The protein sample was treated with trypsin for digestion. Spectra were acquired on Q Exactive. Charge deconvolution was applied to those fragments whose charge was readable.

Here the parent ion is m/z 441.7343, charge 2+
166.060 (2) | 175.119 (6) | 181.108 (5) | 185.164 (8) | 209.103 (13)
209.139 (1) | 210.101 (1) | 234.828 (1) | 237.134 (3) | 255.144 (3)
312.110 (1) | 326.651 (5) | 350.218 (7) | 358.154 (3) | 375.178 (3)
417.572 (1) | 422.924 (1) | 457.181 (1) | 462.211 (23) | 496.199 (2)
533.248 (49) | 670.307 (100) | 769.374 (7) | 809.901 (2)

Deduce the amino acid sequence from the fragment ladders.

The precursor sits at m/z 441.7343 with charge 2+, so the neutral mass is 881.454 Da.

Starting from water plus a proton (19.018), the y series reads from the C-terminus:
y1 175.119: +156.101 = R
y3 375.178: +200.059 = a mass that would fit C + P
y4 462.211: +87.033 = S
y5 533.248: +71.037 = A
y6 670.307: +137.059 = H
y7 769.374: +99.067 = V
What remains between the final y ion and the whole peptide (MH+)? 113.09 = L/I

Combined: LVHAS[200.059 Da]R. These steps give only the mass of each gap. L = Leu or Ile.

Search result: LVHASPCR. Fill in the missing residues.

Gap 200.059 -> PC (200.062)
The whole peptide comes to 881.454 Da, against 881.454 measured.

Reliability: 99%
Matched peaks: y1 (175.119), y3 (375.178), y4 (462.211), y5 (533.248), y6 (670.307), y7 (769.374), b3 (350.218), y3-NH3 (358.154), y6-H2O++ (326.651), a2 (185.164), internal HA-CO (181.108), internal HA (209.103), internal VH-CO (209.139), internal VH (237.134)